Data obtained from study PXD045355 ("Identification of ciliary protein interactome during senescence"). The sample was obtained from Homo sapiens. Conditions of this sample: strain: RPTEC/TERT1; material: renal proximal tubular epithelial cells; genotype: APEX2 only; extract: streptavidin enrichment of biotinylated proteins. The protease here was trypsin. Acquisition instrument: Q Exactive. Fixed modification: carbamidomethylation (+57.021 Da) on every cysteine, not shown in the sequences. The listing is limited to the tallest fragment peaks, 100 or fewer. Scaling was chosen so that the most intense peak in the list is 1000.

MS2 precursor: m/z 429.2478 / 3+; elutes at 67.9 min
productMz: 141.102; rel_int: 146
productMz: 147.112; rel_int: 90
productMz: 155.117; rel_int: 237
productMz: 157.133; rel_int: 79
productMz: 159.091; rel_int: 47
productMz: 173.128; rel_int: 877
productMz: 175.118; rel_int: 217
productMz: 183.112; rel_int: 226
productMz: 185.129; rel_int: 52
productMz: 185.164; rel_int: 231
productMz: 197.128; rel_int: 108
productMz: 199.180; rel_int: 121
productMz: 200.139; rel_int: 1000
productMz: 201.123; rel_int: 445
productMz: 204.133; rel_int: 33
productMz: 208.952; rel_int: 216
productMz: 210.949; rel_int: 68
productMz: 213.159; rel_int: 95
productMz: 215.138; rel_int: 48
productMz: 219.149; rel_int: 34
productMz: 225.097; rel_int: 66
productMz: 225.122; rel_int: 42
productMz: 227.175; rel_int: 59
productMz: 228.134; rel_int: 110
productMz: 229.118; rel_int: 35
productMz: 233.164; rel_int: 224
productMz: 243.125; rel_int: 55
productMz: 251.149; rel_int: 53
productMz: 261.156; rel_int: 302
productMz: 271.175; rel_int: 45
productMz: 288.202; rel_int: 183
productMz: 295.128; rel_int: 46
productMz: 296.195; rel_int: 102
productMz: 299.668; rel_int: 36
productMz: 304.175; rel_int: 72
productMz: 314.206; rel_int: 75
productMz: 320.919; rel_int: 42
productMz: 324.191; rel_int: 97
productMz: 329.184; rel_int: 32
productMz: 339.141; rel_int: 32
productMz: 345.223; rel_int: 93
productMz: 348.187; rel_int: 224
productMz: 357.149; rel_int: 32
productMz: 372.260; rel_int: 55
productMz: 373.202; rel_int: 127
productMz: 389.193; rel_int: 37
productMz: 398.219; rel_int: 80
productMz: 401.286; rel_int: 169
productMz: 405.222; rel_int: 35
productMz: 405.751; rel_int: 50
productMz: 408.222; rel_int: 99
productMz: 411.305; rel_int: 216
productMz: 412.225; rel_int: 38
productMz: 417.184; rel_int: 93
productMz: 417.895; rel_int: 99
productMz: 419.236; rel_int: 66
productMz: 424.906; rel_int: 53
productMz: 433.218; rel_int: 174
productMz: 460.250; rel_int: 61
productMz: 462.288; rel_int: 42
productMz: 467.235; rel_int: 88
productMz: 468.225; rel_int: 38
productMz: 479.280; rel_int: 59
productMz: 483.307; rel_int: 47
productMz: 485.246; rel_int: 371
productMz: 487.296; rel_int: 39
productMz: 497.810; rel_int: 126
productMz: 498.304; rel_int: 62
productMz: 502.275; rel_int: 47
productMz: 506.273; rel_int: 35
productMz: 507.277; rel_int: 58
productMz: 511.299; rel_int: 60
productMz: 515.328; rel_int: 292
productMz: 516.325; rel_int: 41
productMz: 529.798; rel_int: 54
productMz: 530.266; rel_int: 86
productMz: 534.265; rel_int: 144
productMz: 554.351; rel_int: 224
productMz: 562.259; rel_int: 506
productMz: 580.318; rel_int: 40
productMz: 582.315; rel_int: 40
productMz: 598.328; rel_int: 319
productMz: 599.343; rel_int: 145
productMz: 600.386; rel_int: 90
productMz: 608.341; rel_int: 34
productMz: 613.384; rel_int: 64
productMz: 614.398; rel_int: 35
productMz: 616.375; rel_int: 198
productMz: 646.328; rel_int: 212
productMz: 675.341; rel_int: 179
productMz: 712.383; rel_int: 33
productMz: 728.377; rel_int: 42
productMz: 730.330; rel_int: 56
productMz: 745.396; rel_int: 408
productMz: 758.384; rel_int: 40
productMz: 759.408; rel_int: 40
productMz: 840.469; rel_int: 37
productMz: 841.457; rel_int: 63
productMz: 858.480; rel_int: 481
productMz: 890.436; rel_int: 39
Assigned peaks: 147.112 -> y1, 261.156 -> y2, 348.187 -> y3, 485.246 -> y4, 243.125 -> y4++, 598.328 -> y5, 299.668 -> y5++, 745.396 -> y6, 373.202 -> y6++, 858.480 -> y7, 479.280 -> y8++, 529.798 -> y9++, 228.134 -> b2, 329.184 -> b3, 467.235 -> y4-H2O, 580.318 -> y5-H2O, 728.377 -> y6-NH3, 840.469 -> y7-H2O, 841.457 -> y7-NH3, 200.139 -> a2, 296.195 -> internal-ITV-H2O, 314.206 -> internal-ITV, 339.141 -> internal-HSN, 398.219 -> internal-FLH, 511.299 -> internal-LFLH
Peptide call: NITVLFLHSNK
How sure: confident, 99%
Modifications: none | Formula: C59H96N16O16 | Precursor error: +2.0 ppm | Matched intensity: 33% | Bonds covered: 9 of 10 | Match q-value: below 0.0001 | Protein match: Erbin (ERBIN, Q96RT1) | Protein's organism: Homo sapiens | Precursor neutral mass: 1284.722 Da | Order not fixed by the main ion series: N1-I2